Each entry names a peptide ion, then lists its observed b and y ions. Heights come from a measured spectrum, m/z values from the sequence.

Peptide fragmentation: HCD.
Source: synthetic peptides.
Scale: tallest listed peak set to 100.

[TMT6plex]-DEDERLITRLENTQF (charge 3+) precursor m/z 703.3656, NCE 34
1234.679=4% y10
1121.595=3% y9
1008.511=1% y8
907.976=1% b13 2+
882.450=4% y14 2+
817.928=2% y13 2+
760.415=95% y12 2+
718.309=5% b4
695.894=12% y11 2+
601.317=1% b8 2+
589.267=100% b3
550.793=3% b7 2+
494.251=2% b6 2+
474.240=7% b2
437.709=11% b5 2+
345.197=12% b1
294.145=3% y2
166.086=7% y1

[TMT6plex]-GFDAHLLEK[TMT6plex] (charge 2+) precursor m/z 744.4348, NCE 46
939.582=1% y6
870.467=5% b6
868.545=2% y5
757.383=23% b5
731.486=5% y4
620.324=38% b4
618.402=9% y3
549.287=100% b3
505.318=9% y2
434.260=10% b2
376.276=17% y1
287.192=16% b1

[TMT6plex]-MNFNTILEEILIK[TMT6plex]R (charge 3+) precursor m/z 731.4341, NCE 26
1321.666=37% b9
1192.623=29% b8
1009.592=98% b13 2+
950.497=22% b6
916.546=66% y13 2+
859.524=11% y12 2+
837.413=15% b5
785.990=21% y11 2+
758.545=13% y4
736.365=17% b4
728.969=16% y10 2+
645.461=15% y3
621.903=11% y8 2+
500.839=70% y6 2+
475.254=16% b2
436.318=100% y5 2+
361.211=25% b1
175.119=44% y1

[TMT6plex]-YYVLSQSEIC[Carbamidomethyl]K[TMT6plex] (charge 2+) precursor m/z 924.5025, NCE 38
1455.771=3% y10
1312.699=2% b9
1292.708=4% y9
1199.615=7% b8
1193.640=10% y8
1080.556=16% y7
1070.572=4% b7
993.524=5% y6
983.540=4% b6
865.465=15% y5
855.481=10% b5
778.433=8% y4
768.449=24% b4
655.365=56% b3
649.390=22% y3
556.297=87% b2
536.306=49% y2
393.234=100% b1
376.276=38% y1

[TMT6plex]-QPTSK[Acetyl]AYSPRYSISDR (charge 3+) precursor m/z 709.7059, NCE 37
1134.599=4% b8
1047.567=3% b7
976.999=27% b15 2+
919.486=3% b14 2+
885.444=63% y15 2+
884.504=15% b6
836.918=5% y14 2+
819.428=8% b12 2+
813.467=10% b5
786.394=5% y13 2+
742.878=3% y12 2+
740.357=11% y6
694.380=4% b10 2+
657.826=3% y11 2+
643.361=8% b4
577.294=8% y5
556.329=7% b3
497.259=8% y8 2+
490.262=3% y4
442.756=4% b6 2+
407.237=1% b5 2+
377.178=4% y3
358.229=72% b1
290.146=3% y2
175.119=100% y1

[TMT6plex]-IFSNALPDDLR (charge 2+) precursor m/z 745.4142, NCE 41
1202.625=2% b9
1147.574=5% y10
1000.506=3% y9
913.474=1% y8
875.519=6% b6
799.431=2% y7
762.435=21% b5
728.394=2% y6
691.398=23% b4
615.310=6% y5
577.355=8% b3
490.323=10% b2
403.230=15% y3
343.254=22% b1
288.203=100% y2
175.119=31% y1

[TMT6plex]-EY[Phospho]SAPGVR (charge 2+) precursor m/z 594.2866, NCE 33
1013.454=28% b7
914.386=22% b6
857.364=2% b5
829.360=10% y7
760.312=66% b4
689.274=11% b3
602.242=7% b2
586.331=6% y6
499.299=6% y5
428.262=51% y4
359.213=14% b1
331.209=8% y3
274.187=7% y2
175.119=100% y1

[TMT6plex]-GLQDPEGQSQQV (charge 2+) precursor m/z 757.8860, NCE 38
1269.627=3% b10
1141.569=4% b9
1054.537=11% b8
926.478=13% b7
869.457=23% b6
740.414=3% b5
643.361=100% b4
528.334=21% b3
400.276=10% b2
287.192=4% b1
246.145=9% y2
118.086=2% y1

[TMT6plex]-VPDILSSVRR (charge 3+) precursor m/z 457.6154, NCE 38
1042.600=1% y9
767.486=2% b5
717.437=3% y6
654.402=26% b4
604.353=16% y5
598.864=5% b9 2+
541.318=100% b3
521.804=41% y9 2+
517.320=5% y4
473.277=1% y8 2+
430.288=1% y3
415.764=64% y7 2+
359.222=11% y6 2+
331.220=2% y2
329.239=47% b1
302.680=8% y5 2+
259.164=4% y4 2+
215.648=2% y3 2+
175.119=41% y1

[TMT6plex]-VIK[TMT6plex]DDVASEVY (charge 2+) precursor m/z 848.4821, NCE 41
1286.772=1% b8
1199.740=2% b7
1128.703=3% b6
1029.635=11% b5
914.608=3% b4
799.581=1% b3
708.411=11% b9 2+
643.890=15% b8 2+
600.374=22% b7 2+
564.855=18% b6 2+
515.321=100% b5 2+
442.323=8% b2
329.239=15% b1
281.150=2% y2
182.081=4% y1

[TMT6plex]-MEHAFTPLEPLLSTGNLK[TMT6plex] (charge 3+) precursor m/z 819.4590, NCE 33
1510.904=3% y12
1300.767=5% y10
1285.645=33% b9
1171.725=55% y9
1156.602=10% b8
1074.672=7% y8
1043.518=2% b7
961.588=33% y7
946.465=69% b6
848.504=100% y6
845.418=41% b5
804.937=4% b12 2+
761.472=48% y5
755.956=2% y12 2+
748.394=17% b11 2+
698.349=36% b4
691.852=45% b10 2+
660.424=61% y4
643.326=66% b9 2+
627.312=25% b3
603.403=23% y3
586.366=25% y9 2+
578.805=30% b8 2+
522.263=19% b7 2+
490.253=15% b2
489.360=23% y2
481.298=3% y7 2+
473.736=46% b6 2+
423.212=21% b5 2+
381.240=2% y5 2+
376.276=53% y1
361.211=4% b1
349.678=33% b4 2+
314.160=27% b3 2+

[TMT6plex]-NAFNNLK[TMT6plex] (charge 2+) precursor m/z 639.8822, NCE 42
935.551=10% y6
903.489=12% b6
864.514=11% y5
790.405=46% b5
717.446=21% y4
676.362=29% b4
603.403=20% y3
562.319=28% b3
489.360=32% y2
415.250=62% b2
376.276=100% y1
344.213=77% b1